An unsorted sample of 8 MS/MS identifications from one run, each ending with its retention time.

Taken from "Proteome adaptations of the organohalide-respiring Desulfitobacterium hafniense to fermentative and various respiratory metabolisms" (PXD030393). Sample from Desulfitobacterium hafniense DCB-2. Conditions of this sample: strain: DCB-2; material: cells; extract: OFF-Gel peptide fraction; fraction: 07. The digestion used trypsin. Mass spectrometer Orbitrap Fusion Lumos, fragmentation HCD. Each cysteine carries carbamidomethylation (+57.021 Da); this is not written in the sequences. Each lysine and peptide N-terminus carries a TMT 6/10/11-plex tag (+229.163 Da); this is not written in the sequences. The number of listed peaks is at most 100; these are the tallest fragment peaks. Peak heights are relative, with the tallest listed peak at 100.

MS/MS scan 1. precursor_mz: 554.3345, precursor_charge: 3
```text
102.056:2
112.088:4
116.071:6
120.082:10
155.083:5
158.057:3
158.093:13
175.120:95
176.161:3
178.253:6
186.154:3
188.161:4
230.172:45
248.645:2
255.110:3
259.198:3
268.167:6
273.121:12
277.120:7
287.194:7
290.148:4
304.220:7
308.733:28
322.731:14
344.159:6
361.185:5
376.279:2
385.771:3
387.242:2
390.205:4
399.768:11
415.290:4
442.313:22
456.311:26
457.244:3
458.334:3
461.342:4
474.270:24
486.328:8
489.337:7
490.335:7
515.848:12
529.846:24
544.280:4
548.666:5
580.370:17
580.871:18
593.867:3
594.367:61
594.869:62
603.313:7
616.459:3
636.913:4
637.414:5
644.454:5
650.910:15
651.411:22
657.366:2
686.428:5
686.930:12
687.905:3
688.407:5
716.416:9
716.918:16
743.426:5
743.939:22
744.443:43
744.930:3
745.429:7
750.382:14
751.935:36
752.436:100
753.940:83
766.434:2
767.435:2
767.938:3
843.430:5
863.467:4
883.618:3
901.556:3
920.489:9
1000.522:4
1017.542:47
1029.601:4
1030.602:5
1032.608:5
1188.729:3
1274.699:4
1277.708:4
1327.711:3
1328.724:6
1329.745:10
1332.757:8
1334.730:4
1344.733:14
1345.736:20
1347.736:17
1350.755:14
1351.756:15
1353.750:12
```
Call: GKPGLFELADR [0.99]
Fragment annotation: y(1) (175.12); y(2) (290.15); y(3) (361.19); y(4) (474.27); y(5) (603.31); y(6) (750.38); y(7) (863.47); y(8) (920.49); y(9) (1017.54); y(10)^2 (687.91); b(1) (287.19); b(2) (644.45); b(2)^2 (322.73); b(4)^2 (399.77); b(5)^2 (456.31); b(6)^2 (529.85); b(7)^2 (594.37); b(8)^2 (650.91); b(9)^2 (686.43); b(10)^2 (743.94); y(1)-NH3 (158.09); y(2)-NH3 (273.12); y(3)-NH3 (344.16); y(4)-NH3 (457.24); y(9)-NH3 (1000.52); a(1) (259.20); a(2) (616.46); PGL internal (268.17); LFE internal (390.21); PGLFE internal (544.28); PGLFEL internal (657.37); imm E (102.06); imm R-NH3 (112.09); imm F (120.08); cleaved tag (230.17); b(7)^2 iso1 (594.87); b(8)^2 iso1 (651.41); y(10)^2 iso1 (688.41)
Retention time: 84.6 min

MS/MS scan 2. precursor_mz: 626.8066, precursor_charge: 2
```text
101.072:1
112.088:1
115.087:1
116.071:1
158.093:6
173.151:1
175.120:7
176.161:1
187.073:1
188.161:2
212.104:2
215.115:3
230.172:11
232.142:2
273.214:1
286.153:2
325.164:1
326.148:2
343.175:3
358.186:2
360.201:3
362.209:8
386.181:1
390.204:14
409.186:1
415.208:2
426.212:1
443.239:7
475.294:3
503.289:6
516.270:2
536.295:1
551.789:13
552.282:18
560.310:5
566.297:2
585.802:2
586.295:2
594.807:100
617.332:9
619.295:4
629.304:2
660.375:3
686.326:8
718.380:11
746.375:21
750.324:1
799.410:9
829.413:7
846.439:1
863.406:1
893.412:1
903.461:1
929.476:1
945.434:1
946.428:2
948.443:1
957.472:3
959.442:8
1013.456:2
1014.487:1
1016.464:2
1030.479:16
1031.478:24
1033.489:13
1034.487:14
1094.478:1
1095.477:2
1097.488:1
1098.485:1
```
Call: CLGGEM(ox)QGR [0.99]
Fragment annotation: y(1) (175.12); y(2) (232.14); y(3) (360.20); y(7) (750.32); y(8) (863.41); b(1) (390.20); b(2) (503.29); b(3) (560.31); b(4) (617.33); b(5) (746.38); b(6) (893.41); y(1)-NH3 (158.09); y(2)-NH3 (215.12); y(3)-NH3 (343.18); y(4)-CH4SO (443.24); y(6)-CH4SO (629.30); y(7)-CH4SO (686.33); y(8)-CH4SO (799.41); b(6)-CH4SO (829.41); b(7)-CH4SO (957.47); a(1) (362.21); a(2) (475.29); a(5) (718.38); precursor-CH4SO^2 (594.81); imm Q (101.07); imm R-NH3 (112.09); cleaved tag (230.17)
Retention time: 48.3 min

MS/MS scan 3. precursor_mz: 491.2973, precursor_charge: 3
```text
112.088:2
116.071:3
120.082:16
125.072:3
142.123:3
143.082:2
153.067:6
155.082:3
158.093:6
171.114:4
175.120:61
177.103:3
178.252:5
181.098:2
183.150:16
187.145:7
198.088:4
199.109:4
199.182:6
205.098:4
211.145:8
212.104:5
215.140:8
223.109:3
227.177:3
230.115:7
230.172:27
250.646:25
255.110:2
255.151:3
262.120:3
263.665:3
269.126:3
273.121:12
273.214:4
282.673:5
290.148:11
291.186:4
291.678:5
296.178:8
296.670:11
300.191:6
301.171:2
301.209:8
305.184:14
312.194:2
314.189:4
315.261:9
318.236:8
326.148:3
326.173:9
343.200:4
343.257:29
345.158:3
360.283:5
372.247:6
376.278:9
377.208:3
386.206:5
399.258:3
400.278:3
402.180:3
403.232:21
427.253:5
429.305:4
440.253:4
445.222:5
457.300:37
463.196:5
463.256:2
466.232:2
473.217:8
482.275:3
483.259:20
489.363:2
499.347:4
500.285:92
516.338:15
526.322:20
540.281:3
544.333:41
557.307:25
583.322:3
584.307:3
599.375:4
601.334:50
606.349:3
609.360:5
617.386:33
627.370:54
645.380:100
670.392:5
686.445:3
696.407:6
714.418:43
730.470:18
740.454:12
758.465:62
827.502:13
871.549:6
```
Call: LNSTLITPLDR [0.99]
Fragment annotation: y(1) (175.12); y(2) (290.15); y(3) (403.23); y(4) (500.29); y(4)^2 (250.65); y(5) (601.33); y(5)^2 (301.17); y(6) (714.42); y(7) (827.50); b(1) (343.26); b(2) (457.30); b(3) (544.33); b(4) (645.38); b(5) (758.47); b(6) (871.55); y(1)-NH3 (158.09); y(2)-NH3 (273.12); y(3)-NH3 (386.21); y(4)-H2O (482.28); y(4)-NH3 (483.26); y(5)-H2O (583.32); y(5)-NH3 (584.31); y(6)-H2O (696.41); b(3)-H2O (526.32); b(4)-H2O (627.37); b(5)-H2O (740.45); a(1) (315.26); a(2) (429.31); a(3) (516.34); a(4) (617.39); a(5) (730.47); TP-CO internal (171.11); TP-H2O internal (181.10); PL-CO internal (183.15); TL-CO internal (187.15); TP internal (199.11); LI-CO internal (199.18); PL internal (211.15); TL internal (215.14); LI internal (227.18); ITP internal (312.19); PLD internal (326.17); imm R-NH3 (112.09); cleaved tag (230.17)
Retention time: 94.2 min

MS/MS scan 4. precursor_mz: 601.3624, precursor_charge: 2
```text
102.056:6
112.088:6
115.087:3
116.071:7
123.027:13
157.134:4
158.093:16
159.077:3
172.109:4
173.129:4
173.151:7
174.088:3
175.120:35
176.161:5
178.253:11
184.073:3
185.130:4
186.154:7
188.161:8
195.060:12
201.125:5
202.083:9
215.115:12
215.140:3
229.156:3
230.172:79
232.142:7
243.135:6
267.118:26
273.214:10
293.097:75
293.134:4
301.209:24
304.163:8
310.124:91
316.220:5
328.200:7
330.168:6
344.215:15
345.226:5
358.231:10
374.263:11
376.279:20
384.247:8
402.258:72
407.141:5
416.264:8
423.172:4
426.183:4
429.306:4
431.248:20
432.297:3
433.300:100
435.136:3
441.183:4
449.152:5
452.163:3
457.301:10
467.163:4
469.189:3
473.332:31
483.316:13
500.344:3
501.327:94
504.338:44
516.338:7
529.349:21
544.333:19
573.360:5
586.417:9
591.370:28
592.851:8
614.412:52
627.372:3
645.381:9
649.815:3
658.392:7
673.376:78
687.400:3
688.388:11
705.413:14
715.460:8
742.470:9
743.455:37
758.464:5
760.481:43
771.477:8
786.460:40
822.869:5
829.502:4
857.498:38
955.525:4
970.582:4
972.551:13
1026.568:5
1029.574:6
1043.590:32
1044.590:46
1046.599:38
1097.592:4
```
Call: NSLELALGR [0.99]
Fragment annotation: y(1) (175.12); y(2) (232.14); y(3) (345.23); y(4) (416.26); y(5) (529.35); y(6) (658.39); y(7) (771.48); b(1) (344.22); b(2) (431.25); b(3) (544.33); b(4) (673.38); b(5) (786.46); b(6) (857.50); b(7) (970.58); y(1)-NH3 (158.09); y(2)-NH3 (215.12); y(3)-NH3 (328.20); a(1) (316.22); a(3) (516.34); a(4) (645.38); a(5) (758.46); a(6) (829.50); precursor-NH3^2 (592.85); SLE internal (330.17); imm E (102.06); imm R-NH3 (112.09); cleaved tag (230.17)
Retention time: 82.5 min

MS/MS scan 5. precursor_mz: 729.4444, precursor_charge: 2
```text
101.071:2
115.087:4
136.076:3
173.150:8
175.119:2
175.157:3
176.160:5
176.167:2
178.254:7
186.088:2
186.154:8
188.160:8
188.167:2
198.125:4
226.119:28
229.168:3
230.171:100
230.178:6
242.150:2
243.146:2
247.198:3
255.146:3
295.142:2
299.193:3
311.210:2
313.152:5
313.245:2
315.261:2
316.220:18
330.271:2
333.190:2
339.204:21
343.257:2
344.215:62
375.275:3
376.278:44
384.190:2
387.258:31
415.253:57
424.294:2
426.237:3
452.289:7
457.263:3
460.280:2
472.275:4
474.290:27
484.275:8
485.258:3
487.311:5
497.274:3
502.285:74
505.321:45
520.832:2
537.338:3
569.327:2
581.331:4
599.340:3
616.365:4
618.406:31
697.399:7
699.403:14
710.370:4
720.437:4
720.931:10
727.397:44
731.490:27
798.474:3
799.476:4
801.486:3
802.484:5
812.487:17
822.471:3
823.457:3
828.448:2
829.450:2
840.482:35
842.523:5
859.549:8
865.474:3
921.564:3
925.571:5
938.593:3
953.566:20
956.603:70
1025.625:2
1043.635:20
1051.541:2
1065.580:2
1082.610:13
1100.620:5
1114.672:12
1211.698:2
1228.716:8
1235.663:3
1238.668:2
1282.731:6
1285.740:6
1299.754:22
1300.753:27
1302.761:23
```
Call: NASPQLIEK [0.99]
Fragment annotation: y(1) (376.28); y(2) (505.32); y(3) (618.41); y(4) (731.49); y(5) (859.55); y(6) (956.60); y(7) (1043.64); y(8) (1114.67); b(1) (344.22); b(2) (415.25); b(3) (502.29); b(4) (599.34); b(5) (727.40); b(6) (840.48); b(7) (953.57); b(8) (1082.61); y(2)-H2O (487.31); y(5)-NH3 (842.52); y(6)-H2O (938.59); y(7)-H2O (1025.63); b(3)-H2O (484.28); b(3)-NH3 (485.26); b(4)-H2O (581.33); b(5)-NH3 (710.37); b(6)-H2O (822.47); b(6)-NH3 (823.46); b(8)-NH3 (1065.58); a(1) (316.22); a(2) (387.26); a(3) (474.29); a(5) (699.40); a(6) (812.49); a(7) (925.57); precursor-H2O^2 (720.44); precursor-NH3^2 (720.93); PQ-CO internal (198.13); PQ internal (226.12); QL internal (242.15); SPQ-H2O internal (295.14); SPQ internal (313.15); PQL internal (339.20); ASPQ internal (384.19); SPQL internal (426.24); PQLI internal (452.29); imm Q (101.07); cleaved tag (230.17)
Retention time: 72.9 min

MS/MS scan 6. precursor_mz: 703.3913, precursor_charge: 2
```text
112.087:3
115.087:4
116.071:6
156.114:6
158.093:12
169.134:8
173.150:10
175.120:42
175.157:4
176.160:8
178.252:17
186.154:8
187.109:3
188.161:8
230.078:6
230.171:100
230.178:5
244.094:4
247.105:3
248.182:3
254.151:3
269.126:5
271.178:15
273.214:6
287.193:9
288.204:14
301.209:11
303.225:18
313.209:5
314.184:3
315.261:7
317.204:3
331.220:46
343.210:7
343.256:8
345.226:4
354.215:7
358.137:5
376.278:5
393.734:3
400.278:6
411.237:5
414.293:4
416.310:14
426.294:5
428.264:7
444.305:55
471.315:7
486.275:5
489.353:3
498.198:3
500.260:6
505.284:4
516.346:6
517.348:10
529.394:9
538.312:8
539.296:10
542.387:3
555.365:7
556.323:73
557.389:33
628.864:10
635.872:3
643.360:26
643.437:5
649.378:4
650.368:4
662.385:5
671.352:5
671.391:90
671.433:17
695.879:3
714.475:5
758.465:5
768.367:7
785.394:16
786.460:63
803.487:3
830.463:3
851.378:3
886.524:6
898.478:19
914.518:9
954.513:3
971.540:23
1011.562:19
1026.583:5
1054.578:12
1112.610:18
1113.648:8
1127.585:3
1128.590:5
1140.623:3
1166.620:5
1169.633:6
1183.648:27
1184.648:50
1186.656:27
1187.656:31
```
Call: TLINDQGM(ox)IR [0.99]
Fragment annotation: y(1) (175.12); y(2) (288.20); b(1) (331.22); b(2) (444.31); b(3) (557.39); b(4) (671.43); b(5) (786.46); b(6) (914.52); b(7) (971.54); y(1)-NH3 (158.09); y(2)-NH3 (271.18); y(4)-CH4SO (428.26); y(5)-CH4SO (556.32); y(6)-CH4SO (671.35); y(7)-CH4SO (785.39); y(8)-CH4SO (898.48); y(9)-CH4SO (1011.56); b(2)-H2O (426.29); b(7)-NH3 (954.51); b(8)-CH4SO (1054.58); a(1) (303.23); a(2) (416.31); a(3) (529.39); a(4) (643.44); a(5) (758.47); a(6) (886.52); precursor-CH4SO^2 (671.39); NDQ internal (358.14); imm R-NH3 (112.09); cleaved tag (230.17)
Retention time: 69.3 min

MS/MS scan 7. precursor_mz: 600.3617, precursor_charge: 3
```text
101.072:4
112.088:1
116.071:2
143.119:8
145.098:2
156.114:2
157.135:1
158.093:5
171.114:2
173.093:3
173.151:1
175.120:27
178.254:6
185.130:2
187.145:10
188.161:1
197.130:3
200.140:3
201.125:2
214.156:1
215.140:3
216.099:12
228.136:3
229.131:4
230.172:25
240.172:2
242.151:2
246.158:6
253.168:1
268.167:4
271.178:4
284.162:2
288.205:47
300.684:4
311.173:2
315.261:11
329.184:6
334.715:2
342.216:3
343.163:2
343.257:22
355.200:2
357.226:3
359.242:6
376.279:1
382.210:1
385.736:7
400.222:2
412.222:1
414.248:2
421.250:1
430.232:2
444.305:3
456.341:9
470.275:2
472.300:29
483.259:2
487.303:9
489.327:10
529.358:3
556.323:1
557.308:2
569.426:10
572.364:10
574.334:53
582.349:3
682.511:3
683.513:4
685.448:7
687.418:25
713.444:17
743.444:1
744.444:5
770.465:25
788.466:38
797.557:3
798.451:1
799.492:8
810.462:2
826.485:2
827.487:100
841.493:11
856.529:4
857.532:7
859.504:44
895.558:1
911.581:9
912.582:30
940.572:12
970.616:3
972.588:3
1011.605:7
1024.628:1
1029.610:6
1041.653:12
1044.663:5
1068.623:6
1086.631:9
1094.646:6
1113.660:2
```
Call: LEQIGGIATISQIAR [0.99]
Fragment annotation: y(1) (175.12); y(2) (246.16); y(3) (359.24); y(4) (487.30); y(5) (574.33); y(6) (687.42); y(7) (788.47); y(8) (859.50); y(9) (972.59); y(10) (1029.61); y(11) (1086.63); b(1) (343.26); b(2) (472.30); b(4) (713.44); b(5) (770.47); b(6) (827.49); b(7) (940.57); b(8) (1011.61); y(1)-NH3 (158.09); y(2)-NH3 (229.13); y(3)-NH3 (342.22); y(4)-NH3 (470.28); y(5)-H2O (556.32); y(5)-NH3 (557.31); y(8)-H2O (841.49); y(8)-H2O^2 (421.25); y(11)-H2O (1068.62); b(3)-H2O (582.35); b(6)-NH3 (810.46); b(9)-H2O (1094.65); a(1) (315.26); a(2) (444.31); a(3) (572.36); a(4) (685.45); a(6) (799.49); a(7) (912.58); IG-CO internal (143.12); AT-CO internal (145.10); IA-CO internal (157.14); IG internal (171.11); AT internal (173.09); IA internal (185.13); TI-CO internal (187.15); TI-H2O internal (197.13); IS internal (201.13); QI-CO internal (214.16); TI internal (215.14); SQ internal (216.10); IGG internal (228.14); QI internal (242.15); ISQ-H2O internal (311.17); ISQ internal (329.18); SQIA internal (400.22); TISQ internal (430.23); imm Q (101.07); imm R-NH3 (112.09); cleaved tag (230.17)
Retention time: 104.9 min

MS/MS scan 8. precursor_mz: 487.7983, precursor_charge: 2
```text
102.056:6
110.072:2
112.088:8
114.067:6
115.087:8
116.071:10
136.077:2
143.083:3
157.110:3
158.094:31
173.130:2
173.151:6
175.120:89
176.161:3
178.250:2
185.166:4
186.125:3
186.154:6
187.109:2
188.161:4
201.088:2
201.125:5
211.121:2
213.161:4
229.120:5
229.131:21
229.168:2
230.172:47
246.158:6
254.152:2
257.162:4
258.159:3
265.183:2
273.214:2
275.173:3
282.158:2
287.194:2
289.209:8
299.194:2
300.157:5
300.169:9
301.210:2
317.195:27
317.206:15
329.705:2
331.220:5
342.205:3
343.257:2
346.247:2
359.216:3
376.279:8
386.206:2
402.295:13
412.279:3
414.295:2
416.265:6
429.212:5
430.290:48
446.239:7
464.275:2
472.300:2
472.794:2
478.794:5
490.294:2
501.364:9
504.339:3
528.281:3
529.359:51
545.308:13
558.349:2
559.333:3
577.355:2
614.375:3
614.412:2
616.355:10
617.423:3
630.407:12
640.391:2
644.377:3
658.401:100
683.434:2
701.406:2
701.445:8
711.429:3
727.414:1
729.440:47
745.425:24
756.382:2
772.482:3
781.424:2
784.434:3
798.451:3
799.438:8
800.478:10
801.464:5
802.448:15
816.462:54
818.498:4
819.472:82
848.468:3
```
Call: SLVEAAR [0.95]
Fragment annotation: y(1) (175.12); y(2) (246.16); y(3) (317.20); y(4) (446.24); y(5) (545.31); b(1) (317.21); b(2) (430.29); b(3) (529.36); b(4) (658.40); b(5) (729.44); b(6) (800.48); y(1)-H2O (157.11); y(1)-NH3 (158.09); y(2)-NH3 (229.13); y(3)-NH3 (300.17); y(4)-NH3 (429.21); y(5)-NH3 (528.28); b(2)-H2O (412.28); b(4)-H2O (640.39); b(5)-H2O (711.43); a(1) (289.21); a(2) (402.30); a(3) (501.36); a(4) (630.41); a(5) (701.45); a(6) (772.48); precursor-H2O^2 (478.79); AA-CO internal (115.09); AA internal (143.08); LV-CO internal (185.17); EA internal (201.09); VE-CO internal (201.13); LV internal (213.16); VE internal (229.12); VEA internal (300.16); LVE internal (342.21); imm E (102.06); imm R-NH3 (112.09); cleaved tag (230.17)
Retention time: 59.7 min